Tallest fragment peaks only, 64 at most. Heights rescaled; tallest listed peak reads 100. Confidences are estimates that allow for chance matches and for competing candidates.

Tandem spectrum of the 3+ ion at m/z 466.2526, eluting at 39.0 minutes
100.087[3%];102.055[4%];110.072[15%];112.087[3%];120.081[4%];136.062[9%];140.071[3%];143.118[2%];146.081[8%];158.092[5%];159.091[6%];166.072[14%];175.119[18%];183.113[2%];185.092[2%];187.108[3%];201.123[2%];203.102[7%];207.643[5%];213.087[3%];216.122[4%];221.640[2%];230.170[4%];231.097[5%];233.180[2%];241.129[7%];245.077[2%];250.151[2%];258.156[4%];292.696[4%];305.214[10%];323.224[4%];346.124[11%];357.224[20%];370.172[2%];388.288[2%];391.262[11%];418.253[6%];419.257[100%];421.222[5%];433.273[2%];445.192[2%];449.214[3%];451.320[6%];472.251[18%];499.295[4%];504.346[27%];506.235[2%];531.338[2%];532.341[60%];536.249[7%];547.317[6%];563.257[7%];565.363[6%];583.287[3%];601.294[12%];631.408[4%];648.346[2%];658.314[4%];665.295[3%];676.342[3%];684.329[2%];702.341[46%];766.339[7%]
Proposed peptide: (+304.21)-NLVTEDVM(+15.99)R
Est. probability: 99%
PTMs: a TMTpro tag on the N-terminus and oxidation on M8
Share of listed intensity explained: 71%
Bonds covered: 7 of 8
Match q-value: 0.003
Order not shown by the fragments: V7-M8
Peaks accounted for:
100.087[3%] "?";102.055[4%] "E immonium";110.072[15%] "?";112.087[3%] "R-NH3 immonium";120.081[4%] "?";136.062[9%] "?";140.071[3%] "?";143.118[2%] "?";146.081[8%] "?";158.092[5%] "y1-NH3";159.091[6%] "?";166.072[14%] "?";175.119[18%] "y1";183.113[2%] "int. VT-H2O";185.092[2%] "?";187.108[3%] "?";201.123[2%] "int. VT";203.102[7%] "int. TE-CO";207.643[5%] "?";213.087[3%] "int. TE-H2O";216.122[4%] "?";221.640[2%] "?";230.170[4%] "?";231.097[5%] "int. TE";233.180[2%] "?";241.129[7%] "?";245.077[2%] "int. ED";250.151[2%] "?";258.156[4%] "y2-CH4SO";292.696[4%] "?";305.214[10%] "intact tag";323.224[4%] "?";346.124[11%] "int. TED";357.224[20%] "y3-CH4SO";370.172[2%] "?";388.288[2%] "?";391.262[11%] "a1";418.253[6%] "?";419.257[100%] "b1";421.222[5%] "y3";433.273[2%] "?";445.192[2%] "int. VTED";449.214[3%] "?";451.320[6%] "?";472.251[18%] "y4-CH4SO";499.295[4%] "?";504.346[27%] "a2";506.235[2%] "?";531.338[2%] "?";532.341[60%] "b2";536.249[7%] "y4";547.317[6%] "?";563.257[7%] "?";565.363[6%] "?";583.287[3%] "?";601.294[12%] "y5-CH4SO";631.408[4%] "b3";648.346[2%] "?";658.314[4%] "?";665.295[3%] "y5";676.342[3%] "?";684.329[2%] "?";702.341[46%] "y6-CH4SO";766.339[7%] "y6"

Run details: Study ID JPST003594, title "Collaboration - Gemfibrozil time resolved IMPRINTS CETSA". Species sampled: Homo sapiens. Experimental condition: strain: PC3; fraction: 5. The proteins were cleaved with trypsin. Mass spectrometer: Q Exactive. Fragmentation method: HCD.